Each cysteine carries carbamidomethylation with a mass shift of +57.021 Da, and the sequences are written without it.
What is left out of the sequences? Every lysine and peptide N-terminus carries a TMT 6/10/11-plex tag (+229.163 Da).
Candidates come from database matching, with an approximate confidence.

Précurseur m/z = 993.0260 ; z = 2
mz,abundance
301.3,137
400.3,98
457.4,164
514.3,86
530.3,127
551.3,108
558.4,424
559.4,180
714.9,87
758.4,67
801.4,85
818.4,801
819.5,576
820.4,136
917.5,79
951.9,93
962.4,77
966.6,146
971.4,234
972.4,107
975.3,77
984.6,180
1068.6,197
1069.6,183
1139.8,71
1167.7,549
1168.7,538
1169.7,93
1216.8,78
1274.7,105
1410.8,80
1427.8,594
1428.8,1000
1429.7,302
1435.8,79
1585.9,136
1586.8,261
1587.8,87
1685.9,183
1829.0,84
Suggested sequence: AVGTPGGGGGGAVPGISAMSR (probable, 90%)
Formula: C80[13C]4H142N25[15N]O27S
Calculated mass: 1984.0363 Da
Taxon: Homo sapiens
Explained peaks: 818.4 (y8), 1427.8 (y17), 1167.7 (b13), 558.4 (b4), 1068.6 (b12), 559.4 (b4 M+1), 457.4 (b3), 301.3 (b1), 1585.9 (y19), 530.3 (a4), 551.3 (y5), 400.3 (b2), 514.3 (y11-18(2+)), 801.4 (y8-17), 1410.8 (y17-17), 917.5 (y9), 1216.8 (y14), 1139.8 (a13)

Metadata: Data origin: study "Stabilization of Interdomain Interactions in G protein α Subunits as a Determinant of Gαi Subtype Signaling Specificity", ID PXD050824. Sample: Homo sapiens. Digestion: trypsin. Mass spectrometer Orbitrap Fusion, fragmentation CID. Fragment tolerance: 0.5 m/z.